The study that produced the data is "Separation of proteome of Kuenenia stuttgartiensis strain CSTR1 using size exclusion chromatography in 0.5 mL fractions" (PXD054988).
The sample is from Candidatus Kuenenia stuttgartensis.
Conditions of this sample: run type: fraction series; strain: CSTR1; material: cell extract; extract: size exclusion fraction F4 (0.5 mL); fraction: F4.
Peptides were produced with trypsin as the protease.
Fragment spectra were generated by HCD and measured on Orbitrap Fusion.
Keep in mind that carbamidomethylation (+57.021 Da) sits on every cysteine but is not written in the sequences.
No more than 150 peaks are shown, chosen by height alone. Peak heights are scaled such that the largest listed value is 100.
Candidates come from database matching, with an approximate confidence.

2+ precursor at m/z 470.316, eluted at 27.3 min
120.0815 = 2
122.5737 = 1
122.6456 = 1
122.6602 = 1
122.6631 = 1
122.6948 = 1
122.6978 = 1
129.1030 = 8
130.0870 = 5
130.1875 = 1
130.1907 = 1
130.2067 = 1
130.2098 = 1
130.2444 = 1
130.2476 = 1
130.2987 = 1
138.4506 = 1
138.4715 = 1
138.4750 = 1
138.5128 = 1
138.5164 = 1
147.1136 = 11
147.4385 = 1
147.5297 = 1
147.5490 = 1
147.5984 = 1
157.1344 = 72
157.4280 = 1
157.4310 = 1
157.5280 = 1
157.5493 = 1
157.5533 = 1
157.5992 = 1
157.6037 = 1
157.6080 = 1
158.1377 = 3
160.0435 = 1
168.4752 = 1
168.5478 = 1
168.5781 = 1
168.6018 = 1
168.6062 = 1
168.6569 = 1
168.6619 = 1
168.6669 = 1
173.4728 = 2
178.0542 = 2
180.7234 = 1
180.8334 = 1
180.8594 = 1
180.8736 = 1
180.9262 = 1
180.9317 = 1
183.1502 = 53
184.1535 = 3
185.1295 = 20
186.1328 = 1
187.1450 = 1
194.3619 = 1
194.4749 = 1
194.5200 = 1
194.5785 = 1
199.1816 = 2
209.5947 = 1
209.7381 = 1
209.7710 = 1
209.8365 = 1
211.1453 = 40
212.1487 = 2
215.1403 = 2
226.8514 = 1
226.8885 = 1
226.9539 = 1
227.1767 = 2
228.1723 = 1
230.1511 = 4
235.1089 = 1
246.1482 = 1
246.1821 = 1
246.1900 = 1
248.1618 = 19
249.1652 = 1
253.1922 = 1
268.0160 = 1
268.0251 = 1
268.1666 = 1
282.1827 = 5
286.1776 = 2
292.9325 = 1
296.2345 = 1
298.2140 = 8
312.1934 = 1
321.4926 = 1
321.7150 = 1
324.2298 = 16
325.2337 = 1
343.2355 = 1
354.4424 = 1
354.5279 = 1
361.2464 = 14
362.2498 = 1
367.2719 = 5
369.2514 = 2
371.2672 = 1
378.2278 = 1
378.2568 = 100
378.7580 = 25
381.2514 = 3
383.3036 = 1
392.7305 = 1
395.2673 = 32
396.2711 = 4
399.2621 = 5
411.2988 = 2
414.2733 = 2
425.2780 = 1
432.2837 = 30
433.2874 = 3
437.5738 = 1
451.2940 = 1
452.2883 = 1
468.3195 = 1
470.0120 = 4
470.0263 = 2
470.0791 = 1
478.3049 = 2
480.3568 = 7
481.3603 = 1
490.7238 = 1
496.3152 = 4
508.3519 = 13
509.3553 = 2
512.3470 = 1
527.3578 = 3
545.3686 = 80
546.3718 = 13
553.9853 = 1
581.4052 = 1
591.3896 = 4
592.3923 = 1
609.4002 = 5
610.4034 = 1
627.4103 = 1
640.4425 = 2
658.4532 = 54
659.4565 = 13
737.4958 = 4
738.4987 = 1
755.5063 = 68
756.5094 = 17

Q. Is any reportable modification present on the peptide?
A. The answer is no.

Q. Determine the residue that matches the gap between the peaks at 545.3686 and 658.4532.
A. The gap amounts to 113.0846; the matching residue is leucine or isoleucine (L/I) at residue mass 113.0841.

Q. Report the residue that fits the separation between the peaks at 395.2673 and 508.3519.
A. Observed 113.0846, residue mass 113.0841, matched to leucine or isoleucine (L/I).

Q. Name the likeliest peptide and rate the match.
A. ALPLIALTK (prob. 0.99)

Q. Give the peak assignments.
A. y1-H2O+ at 129.1030; y1-NH3+ at 130.0870; y1+ at 147.1136; a2+ at 157.1344; int LP-CO at 183.1502; int LP-CO isotope at 184.1535; b2+ at 185.1295; b2+ isotope at 186.1328; int LT-CO at 187.1450; int LI-CO at 199.1816; int LP at 211.1453; int LP isotope at 212.1487; int LT at 215.1403; int LI at 227.1767; y2-H2O+ at 230.1511; y2+ at 248.1618; y2+ isotope at 249.1652; int ALT-H2O at 268.1666; b3+ at 282.1827; int ALT at 286.1776; int LIA at 298.2140; int LPL at 324.2298; int LPL isotope at 325.2337; y3-H2O+ at 343.2355; y3+ at 361.2464; y3+ isotope at 362.2498; a4+ at 367.2719; y7-H2O++ at 369.2514; y7++ at 378.2568; y7++ isotope at 378.7580; b4+ at 395.2673; b4+ isotope at 396.2711; int IALT at 399.2621; int LIAL at 411.2988; y4-H2O+ at 414.2733; y4+ at 432.2837; y4+ isotope at 433.2874; a5+ at 480.3568; a5+ isotope at 481.3603; b5+ at 508.3519; b5+ isotope at 509.3553; y5-H2O+ at 527.3578; y5+ at 545.3686; y5+ isotope at 546.3718; int PLIALT at 609.4002; int PLIALT isotope at 610.4034; y6-H2O+ at 640.4425; y6+ at 658.4532; y6+ isotope at 659.4565; y7-H2O+ at 737.4958; y7-H2O+ isotope at 738.4987; y7+ at 755.5063; y7+ isotope at 756.5094

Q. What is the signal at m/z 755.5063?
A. The signal at m/z 755.5063 corresponds to y7+, namely the last 7 residues (PLIALTK), charge 1+.